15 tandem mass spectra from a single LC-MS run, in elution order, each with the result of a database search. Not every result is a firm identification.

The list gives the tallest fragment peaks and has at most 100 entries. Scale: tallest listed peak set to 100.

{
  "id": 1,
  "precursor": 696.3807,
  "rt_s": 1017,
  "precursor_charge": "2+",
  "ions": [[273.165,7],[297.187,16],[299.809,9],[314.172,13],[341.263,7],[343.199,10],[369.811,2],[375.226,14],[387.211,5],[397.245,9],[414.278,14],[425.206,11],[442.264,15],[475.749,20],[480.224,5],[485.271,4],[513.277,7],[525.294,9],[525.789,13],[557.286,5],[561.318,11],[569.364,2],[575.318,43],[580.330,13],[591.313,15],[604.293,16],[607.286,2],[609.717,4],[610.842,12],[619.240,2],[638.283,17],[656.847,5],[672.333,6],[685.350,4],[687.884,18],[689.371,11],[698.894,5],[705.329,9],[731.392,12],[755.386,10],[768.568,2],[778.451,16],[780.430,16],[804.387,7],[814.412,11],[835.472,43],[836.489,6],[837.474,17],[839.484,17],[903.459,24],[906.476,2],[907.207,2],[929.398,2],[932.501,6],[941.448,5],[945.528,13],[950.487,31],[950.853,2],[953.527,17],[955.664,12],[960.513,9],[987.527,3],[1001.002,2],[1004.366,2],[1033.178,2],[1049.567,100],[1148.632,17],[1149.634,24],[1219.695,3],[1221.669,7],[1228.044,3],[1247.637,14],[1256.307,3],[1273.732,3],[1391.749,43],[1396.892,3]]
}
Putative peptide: ATAVVDGAFK(+57.02)EVK
Probability: 55%
Runners-up: ATAVVDGAFKE(+57.02)VK, 20%; other, 25%
The doubt is over which residue is modified.
Peak labels under the best match:
314.17  internal VVD
343.20  b4
375.23  y3
442.26  b5
475.75  y8++
525.29  y9++
557.29  b6
685.35  b8
778.45  y6
814.41  b9-H2O
835.47  y7
932.50  y8-H2O
950.49  y8
1049.57  y9
1148.63  y10
1149.63  y10 iso1
1391.75  precursor

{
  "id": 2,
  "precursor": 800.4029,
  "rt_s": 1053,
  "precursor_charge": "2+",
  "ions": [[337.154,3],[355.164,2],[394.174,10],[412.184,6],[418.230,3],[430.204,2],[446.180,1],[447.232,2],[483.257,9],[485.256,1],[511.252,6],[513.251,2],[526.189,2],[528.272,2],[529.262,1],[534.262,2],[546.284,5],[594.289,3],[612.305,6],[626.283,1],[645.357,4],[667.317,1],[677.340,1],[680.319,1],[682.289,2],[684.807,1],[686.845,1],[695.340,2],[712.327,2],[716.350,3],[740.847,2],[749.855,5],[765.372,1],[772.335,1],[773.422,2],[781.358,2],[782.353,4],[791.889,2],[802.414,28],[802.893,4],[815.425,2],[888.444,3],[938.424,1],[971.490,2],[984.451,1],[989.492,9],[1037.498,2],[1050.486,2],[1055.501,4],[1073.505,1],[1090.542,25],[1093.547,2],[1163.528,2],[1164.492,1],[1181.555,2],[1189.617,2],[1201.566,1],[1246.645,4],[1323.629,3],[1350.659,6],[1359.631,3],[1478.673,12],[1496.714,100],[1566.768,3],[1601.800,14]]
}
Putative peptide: QVGS(-18.01)GVTTDQVQAEAK
Probability: 80%
Runners-up: other, 20%
Peak labels:
337.15  b4-NH3
394.17  b5-NH3
418.23  y4
528.27  y5-H2O
529.26  y5-NH3
546.28  y5
594.29  b7-NH3
645.36  y6
686.85  y14++
695.34  b8-NH3
773.42  y7
791.89  precursor-NH3++
888.44  y8
938.42  b10-NH3
971.49  y9-H2O
989.49  y9
1037.50  b11-NH3
1073.51  y10-NH3
1090.54  y10
1189.62  y11
1246.65  y12

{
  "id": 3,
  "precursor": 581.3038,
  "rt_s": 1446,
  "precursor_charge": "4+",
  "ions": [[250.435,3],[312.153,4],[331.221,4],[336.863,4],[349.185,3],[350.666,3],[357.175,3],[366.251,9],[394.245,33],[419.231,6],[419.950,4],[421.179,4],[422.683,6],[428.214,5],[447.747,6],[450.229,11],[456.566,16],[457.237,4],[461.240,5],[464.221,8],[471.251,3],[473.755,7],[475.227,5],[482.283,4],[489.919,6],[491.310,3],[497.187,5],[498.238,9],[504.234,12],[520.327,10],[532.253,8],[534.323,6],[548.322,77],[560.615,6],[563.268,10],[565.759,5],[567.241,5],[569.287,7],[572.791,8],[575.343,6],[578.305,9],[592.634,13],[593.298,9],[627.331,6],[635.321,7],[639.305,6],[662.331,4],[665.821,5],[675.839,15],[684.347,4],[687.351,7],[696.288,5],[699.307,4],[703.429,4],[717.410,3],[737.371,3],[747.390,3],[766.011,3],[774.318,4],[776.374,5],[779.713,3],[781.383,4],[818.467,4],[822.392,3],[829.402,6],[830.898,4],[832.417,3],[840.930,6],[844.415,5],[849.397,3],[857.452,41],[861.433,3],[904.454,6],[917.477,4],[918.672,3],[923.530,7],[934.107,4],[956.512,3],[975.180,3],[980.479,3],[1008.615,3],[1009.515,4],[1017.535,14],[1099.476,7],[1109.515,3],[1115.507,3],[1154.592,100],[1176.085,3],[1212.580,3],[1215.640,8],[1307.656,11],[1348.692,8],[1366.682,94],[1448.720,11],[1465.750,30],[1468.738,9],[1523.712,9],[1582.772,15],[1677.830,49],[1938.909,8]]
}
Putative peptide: unknown

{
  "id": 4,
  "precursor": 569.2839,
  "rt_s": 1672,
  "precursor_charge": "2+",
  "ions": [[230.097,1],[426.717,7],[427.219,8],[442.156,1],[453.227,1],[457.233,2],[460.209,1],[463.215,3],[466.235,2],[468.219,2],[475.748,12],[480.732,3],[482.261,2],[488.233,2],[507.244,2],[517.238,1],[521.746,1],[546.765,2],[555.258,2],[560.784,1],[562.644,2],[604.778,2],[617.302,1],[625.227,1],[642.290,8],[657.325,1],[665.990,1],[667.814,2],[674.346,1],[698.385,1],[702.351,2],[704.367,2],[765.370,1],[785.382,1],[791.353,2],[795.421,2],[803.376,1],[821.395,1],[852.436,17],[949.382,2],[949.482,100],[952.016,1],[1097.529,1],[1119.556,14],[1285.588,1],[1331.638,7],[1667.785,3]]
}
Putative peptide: STPPIC(+57.02)SFTK
Probability: 70%
Runners-up: other, 30%
Peak labels:
426.72  y7++
466.24  y8-H2O++
482.26  y4
555.26  internal PPIC(+57.02)S
642.29  y5
852.44  y7
949.48  y8

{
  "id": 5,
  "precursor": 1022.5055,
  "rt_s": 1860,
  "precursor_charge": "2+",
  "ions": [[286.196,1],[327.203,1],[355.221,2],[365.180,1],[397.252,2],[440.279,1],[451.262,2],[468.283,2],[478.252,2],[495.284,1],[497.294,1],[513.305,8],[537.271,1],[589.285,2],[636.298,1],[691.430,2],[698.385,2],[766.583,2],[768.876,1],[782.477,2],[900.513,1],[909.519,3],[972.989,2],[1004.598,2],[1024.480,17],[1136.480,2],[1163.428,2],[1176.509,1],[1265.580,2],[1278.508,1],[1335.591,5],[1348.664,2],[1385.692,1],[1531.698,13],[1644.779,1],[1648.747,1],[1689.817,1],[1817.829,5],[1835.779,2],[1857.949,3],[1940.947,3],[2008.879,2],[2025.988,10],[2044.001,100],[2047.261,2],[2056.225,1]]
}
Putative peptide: LLQGTPVAQMTEDAVDAER
Probability: 85%
Runners-up: other, 15%
Precursor mass error: +1.1 ppm
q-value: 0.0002
From protein: Complement C3 (C3, P01024)
Peak labels:
495.28  b5-H2O
513.31  b5
589.29  y5
1136.48  y10
1335.59  y12
1531.70  y14
1817.83  y17
2044.00  precursor

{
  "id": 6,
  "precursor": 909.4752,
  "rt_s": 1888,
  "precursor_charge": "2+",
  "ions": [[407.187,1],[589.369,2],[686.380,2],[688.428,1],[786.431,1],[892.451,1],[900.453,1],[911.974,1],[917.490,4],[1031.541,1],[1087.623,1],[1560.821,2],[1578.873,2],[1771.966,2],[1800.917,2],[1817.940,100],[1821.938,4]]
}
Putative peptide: QEPSQGT(-18.01)TTFAVTSILR
Probability: 10%
Runners-up: QEPSQGTTT(-18.01)FAVTSILR, 10%; QEPSQGTT(-18.01)TFAVTSILR, 10%; QEPS(-18.01)QGTTTFAVTSILR, 5%; other, 65%
The doubt is over which residue is modified.
Peak labels under the best match:
589.37  y5
688.43  y6
900.45  precursor-H2O++
1560.82  y15
1817.94  precursor

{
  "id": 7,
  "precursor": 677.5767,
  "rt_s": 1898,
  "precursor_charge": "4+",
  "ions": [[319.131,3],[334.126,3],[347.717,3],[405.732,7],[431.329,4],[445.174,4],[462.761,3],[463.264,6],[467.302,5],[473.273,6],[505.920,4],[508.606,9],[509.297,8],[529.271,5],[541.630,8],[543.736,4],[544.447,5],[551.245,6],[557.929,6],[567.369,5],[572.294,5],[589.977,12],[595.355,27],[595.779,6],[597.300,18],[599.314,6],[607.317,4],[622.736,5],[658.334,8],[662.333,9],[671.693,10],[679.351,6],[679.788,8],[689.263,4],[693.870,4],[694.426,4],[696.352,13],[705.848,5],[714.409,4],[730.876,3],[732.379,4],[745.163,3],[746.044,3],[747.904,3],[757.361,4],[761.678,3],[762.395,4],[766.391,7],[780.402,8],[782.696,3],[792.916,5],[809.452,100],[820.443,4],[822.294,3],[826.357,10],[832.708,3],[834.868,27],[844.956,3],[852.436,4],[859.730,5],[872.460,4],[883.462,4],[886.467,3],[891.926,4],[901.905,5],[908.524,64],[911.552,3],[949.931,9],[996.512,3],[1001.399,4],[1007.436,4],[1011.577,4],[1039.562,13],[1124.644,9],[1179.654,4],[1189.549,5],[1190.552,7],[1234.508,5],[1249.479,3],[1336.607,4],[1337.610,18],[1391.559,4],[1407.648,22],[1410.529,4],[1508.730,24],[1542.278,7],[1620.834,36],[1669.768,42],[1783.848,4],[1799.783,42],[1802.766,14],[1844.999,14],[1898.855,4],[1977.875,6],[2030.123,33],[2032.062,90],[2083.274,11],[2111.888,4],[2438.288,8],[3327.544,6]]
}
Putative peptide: LVRPEVDVMC(+57.02)TAFH(+57.02)DNEETFLK
Probability: 25%
Runners-up: LVRPEVDVMC(+57.02)TAFHD(+57.02)NEETFLK, 10%; other, 65%
The doubt is over which residue is modified.
Peak labels under the best match:
347.72  b6++
595.36  b5
694.43  b6
766.39  y6
809.45  b7
826.36  y13-NH3++
834.87  y13++
908.52  b8
949.93  y15++
1007.44  y16++
1039.56  b9
1189.55  y9
1190.55  y9 iso1
1336.61  y10
1407.65  y11
1508.73  y12
1799.78  y14
1898.86  y15

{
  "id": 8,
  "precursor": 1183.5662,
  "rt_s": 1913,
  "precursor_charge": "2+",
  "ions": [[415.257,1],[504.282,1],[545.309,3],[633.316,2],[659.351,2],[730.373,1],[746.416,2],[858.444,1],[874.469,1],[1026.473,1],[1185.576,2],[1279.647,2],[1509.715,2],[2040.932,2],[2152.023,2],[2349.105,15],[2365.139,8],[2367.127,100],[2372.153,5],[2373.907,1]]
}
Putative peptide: AALAAFNAQNN(+0.98)GSNFQLEEISR
Probability: 70%
Runners-up: AALAAFNAQN(+0.98)NGSNFQLEEISR, 15%; other, 15%
The doubt is over which residue is modified.
From protein: Alpha-2-HS-glycoprotein (AHSG, P02765)
Peak labels under the best match:
504.28  y4
545.31  b6
633.32  y5
659.35  b7
746.42  y6
858.44  b9
874.47  y7
1279.65  y11

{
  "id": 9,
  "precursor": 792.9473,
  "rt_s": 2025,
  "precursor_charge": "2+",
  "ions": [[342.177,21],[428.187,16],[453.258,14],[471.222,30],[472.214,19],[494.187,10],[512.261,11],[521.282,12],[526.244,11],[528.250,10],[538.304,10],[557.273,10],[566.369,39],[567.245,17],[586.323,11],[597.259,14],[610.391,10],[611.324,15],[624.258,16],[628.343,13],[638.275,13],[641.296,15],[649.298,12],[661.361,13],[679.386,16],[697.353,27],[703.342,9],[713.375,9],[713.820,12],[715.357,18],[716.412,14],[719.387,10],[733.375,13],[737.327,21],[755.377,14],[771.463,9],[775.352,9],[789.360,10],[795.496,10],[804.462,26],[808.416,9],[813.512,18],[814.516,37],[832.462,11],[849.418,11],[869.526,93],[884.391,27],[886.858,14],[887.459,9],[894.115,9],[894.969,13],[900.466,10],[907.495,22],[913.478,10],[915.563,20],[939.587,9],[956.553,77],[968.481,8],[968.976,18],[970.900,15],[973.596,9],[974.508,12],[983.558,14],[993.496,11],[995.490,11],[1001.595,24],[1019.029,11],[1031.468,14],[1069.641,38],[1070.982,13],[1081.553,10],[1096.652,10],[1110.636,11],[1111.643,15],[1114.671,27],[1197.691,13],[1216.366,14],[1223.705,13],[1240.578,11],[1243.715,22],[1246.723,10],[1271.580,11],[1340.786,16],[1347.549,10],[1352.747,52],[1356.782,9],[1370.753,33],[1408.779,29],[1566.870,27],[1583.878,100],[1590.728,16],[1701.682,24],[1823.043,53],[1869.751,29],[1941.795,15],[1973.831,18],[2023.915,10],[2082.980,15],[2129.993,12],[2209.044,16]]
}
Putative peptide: NNLELSTPLKIETI
Probability: 90%
Precursor mass error: +1.9 ppm
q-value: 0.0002
From protein: Vitamin K-dependent protein S (PROS1, P07225)
Peak labels:
342.18  b3
471.22  b4
795.50  y7-H2O
813.51  y7
1001.60  y9
1096.65  y10-H2O
1110.64  b10
1111.64  b10 iso1
1114.67  y10
1223.71  b11
1243.72  y11
1352.75  b12
1356.78  y12

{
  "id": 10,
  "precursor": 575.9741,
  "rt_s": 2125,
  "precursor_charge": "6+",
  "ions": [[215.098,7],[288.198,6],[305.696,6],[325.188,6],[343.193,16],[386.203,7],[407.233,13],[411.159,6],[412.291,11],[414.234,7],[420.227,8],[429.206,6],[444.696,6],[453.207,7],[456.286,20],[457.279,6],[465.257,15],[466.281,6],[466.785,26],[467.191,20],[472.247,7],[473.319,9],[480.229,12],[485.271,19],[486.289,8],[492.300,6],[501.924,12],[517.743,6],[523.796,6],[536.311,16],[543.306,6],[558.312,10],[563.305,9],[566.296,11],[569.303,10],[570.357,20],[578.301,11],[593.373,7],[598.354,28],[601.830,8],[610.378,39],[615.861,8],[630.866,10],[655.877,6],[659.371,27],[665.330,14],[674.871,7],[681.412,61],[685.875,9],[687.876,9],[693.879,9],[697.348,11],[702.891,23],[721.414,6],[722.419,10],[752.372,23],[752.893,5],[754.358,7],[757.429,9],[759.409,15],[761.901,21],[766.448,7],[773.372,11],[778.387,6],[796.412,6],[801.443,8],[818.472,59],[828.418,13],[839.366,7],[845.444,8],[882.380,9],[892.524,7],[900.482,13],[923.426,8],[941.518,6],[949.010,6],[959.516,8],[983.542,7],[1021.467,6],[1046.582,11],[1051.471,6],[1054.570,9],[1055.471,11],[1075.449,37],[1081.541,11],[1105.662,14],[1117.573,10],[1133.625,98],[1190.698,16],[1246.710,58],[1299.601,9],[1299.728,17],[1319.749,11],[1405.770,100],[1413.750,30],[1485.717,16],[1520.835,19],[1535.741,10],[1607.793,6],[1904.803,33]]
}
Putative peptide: KVADALTNAVAHVDDMPNALSALSDLHAHK(+57.02)LR
Probability: 80%
Runners-up: KVADALTNAVAHVDDMPNALSALSDLHAH(+57.02)KLR, 10%
The doubt is over which residue is modified.
From protein: Hemoglobin subunit alpha (HBA1, P69905)
Peak labels under the best match:
288.20  y2
305.70  y4++
386.20  internal TNAV
407.23  b8++
414.23  b4
453.21  internal SDLH
456.29  y3-NH3
457.28  a5
466.28  y7++
467.19  internal HVDD
473.32  y3
485.27  b5
523.80  y8++
558.31  y9-H2O++
570.36  a6
598.35  b6
610.38  y4
659.37  y11++
681.41  y5
693.88  y12-H2O++
702.89  y12++
752.37  b15-NH3++
796.41  b8-NH3
801.44  y6-NH3
818.47  y6
900.48  y16++
923.43  b18-NH3++
983.54  b10
1046.58  y8
1054.57  b11
1133.63  y9
1246.71  y10
1299.73  y11-H2O
1405.77  b14

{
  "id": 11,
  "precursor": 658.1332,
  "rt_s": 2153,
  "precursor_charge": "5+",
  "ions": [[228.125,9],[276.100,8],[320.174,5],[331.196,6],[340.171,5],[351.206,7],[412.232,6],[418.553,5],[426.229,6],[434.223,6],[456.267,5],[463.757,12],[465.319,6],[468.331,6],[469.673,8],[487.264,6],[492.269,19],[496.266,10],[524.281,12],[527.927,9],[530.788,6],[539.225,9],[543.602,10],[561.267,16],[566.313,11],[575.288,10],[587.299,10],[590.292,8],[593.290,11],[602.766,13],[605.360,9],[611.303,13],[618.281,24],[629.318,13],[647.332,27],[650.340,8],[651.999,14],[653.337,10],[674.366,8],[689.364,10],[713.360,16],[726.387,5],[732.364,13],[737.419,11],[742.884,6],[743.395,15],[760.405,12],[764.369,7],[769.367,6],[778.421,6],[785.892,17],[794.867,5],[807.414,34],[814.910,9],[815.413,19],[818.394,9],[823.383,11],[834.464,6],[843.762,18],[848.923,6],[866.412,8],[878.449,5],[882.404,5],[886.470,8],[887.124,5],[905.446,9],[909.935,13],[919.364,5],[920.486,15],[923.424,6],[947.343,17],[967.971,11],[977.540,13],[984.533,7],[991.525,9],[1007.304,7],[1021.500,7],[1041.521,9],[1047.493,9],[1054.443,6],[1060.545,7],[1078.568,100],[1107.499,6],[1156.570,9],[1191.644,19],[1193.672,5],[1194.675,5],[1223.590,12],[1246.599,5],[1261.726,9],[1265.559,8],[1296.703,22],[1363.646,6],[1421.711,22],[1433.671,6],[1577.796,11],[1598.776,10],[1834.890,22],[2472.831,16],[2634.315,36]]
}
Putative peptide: K(+162.05)VADALTNAVAHVDDMPNALSALSDLHAHK
Probability: 40%
Runners-up: other, 60%
Peak labels:
487.26  y9-H2O++
492.27  y4
496.27  y9++
530.79  y10-H2O++
605.36  y5
629.32  b5-H2O
647.33  b5
743.40  b6-NH3
760.41  b6
807.41  y7
920.49  y8
991.53  y9
1060.55  y10-H2O
1078.57  y10
1156.57  y22++
1191.64  y11
1834.89  y17

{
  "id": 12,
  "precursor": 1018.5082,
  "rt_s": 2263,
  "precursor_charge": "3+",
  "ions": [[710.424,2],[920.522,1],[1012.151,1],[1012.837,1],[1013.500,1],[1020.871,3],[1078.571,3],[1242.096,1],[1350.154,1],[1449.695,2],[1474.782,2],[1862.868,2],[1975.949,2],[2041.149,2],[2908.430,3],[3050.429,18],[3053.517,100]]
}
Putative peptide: VADALTNAVAH(+57.02)VDDMPNALSALSDLHAHK
Probability: 20%
Runners-up: VADALTNAVAHVD(+57.02)DMPNALSALSDLHAHK, 10%; VADALTNAVAHVDD(+57.02)MPNALSALSDLHAHK, 10%; other, 60%
The doubt is over which residue is modified.
Peak labels under the best match:
1012.84  precursor-NH3+++
1078.57  y10
1242.10  y23++
1350.15  b26++
1449.70  b14
1862.87  b18
1975.95  b19
3053.52  precursor

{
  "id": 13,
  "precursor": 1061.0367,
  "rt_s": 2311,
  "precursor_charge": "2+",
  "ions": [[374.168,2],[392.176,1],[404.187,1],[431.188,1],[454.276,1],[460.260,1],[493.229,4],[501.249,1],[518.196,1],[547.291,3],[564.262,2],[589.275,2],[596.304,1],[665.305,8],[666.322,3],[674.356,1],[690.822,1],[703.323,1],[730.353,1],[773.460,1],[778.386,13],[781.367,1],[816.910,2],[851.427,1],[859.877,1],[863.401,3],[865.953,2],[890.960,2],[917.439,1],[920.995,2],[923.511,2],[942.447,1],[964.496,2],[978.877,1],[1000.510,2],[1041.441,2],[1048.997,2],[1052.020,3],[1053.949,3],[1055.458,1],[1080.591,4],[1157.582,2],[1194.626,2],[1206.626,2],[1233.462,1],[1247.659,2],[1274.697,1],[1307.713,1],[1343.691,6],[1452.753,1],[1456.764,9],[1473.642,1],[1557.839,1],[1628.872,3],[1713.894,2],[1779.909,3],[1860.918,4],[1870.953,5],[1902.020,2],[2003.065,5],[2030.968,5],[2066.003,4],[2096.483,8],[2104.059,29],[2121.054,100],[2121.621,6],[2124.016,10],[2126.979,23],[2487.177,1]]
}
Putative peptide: FDPAKLDQIESVITATSANT
Probability: 90%
Precursor mass error: -2.3 ppm
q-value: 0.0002
From protein: Inter-alpha-trypsin inhibitor heavy chain H2 (ITIH2, P19823)
Peak labels:
374.17  y4-H2O
392.18  y4
431.19  b4
493.23  y5
564.26  y6
665.31  y7
778.39  y8
921.00  y18-H2O++
964.50  y10
1052.02  precursor-H2O++
1157.58  b10
1206.63  y12
1343.69  b12
1456.76  b13
1557.84  b14
1628.87  b15
1870.95  b18-NH3

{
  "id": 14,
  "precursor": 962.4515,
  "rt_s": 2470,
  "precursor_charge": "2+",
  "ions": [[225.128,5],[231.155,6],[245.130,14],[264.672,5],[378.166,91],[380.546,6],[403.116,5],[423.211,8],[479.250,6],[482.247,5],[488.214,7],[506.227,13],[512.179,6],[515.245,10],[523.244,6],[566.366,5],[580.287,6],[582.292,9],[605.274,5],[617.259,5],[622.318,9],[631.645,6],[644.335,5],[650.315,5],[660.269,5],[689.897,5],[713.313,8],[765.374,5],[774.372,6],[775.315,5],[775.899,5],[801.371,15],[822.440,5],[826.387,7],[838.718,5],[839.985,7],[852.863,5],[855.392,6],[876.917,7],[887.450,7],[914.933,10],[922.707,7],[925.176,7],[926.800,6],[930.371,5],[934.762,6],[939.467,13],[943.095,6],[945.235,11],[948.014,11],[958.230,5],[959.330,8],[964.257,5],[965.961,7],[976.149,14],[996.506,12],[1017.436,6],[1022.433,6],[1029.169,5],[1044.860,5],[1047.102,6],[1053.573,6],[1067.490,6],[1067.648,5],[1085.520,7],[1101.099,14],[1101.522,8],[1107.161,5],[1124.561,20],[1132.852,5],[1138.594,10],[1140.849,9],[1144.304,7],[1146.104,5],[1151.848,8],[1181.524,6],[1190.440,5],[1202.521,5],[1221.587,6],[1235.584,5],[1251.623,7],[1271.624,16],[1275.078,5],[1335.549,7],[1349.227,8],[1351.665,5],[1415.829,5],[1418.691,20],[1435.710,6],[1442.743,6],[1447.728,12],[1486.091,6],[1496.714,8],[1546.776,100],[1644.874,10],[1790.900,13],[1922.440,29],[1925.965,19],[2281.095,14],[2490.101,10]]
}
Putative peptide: MSAQTHGLLGQFFQPFD
Probability: 90%
Precursor mass error: -5.2 ppm
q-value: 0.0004
From protein: Inter-alpha-trypsin inhibitor heavy chain H3 (ITIH3, Q06033)
Peak labels:
378.17  y3
488.21  y4-H2O
506.23  y4
713.31  b7
765.37  b14-NH3++
826.39  b8
939.47  b9
996.51  b10
1124.56  b11
1251.62  y11-NH3
1271.62  b12
1418.69  b13
1546.78  b14
1790.90  b16

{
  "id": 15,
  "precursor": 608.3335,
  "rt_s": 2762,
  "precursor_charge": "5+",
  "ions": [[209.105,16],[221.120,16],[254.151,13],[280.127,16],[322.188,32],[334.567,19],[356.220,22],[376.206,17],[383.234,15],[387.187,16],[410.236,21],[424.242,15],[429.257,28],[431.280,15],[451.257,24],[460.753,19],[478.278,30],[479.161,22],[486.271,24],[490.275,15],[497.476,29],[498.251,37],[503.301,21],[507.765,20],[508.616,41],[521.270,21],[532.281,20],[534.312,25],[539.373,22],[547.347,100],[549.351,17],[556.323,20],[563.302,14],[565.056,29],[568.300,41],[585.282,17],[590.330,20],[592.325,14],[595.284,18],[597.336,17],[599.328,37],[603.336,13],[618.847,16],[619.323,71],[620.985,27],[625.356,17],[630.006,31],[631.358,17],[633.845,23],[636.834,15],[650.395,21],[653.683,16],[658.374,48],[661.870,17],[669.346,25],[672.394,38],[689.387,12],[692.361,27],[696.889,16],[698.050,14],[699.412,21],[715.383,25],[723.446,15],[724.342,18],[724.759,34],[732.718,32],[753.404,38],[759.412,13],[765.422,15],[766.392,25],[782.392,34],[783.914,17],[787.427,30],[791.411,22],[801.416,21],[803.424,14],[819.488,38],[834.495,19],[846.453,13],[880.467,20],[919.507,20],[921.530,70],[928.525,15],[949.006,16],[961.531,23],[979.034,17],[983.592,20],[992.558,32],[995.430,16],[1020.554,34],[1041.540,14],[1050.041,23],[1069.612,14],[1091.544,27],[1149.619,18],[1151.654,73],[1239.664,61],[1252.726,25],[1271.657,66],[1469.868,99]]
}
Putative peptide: AHLPAEFTPAVHASLDKFLASVSTVLTSK
Probability: 90%
Precursor mass error: +0.9 ppm
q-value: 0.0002
From protein: Hemoglobin subunit alpha (HBA1, P69905)
Peak labels:
209.11  b2
322.19  b3
490.28  b5
547.35  y5
619.32  b6
766.39  b7
834.50  y8
921.53  y9
992.56  y10
1252.73  y12
1271.66  b12

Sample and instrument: In terms of species, the sample is from Homo sapiens. Peptides were produced with trypsin as the protease. The peptides were measured on maXis.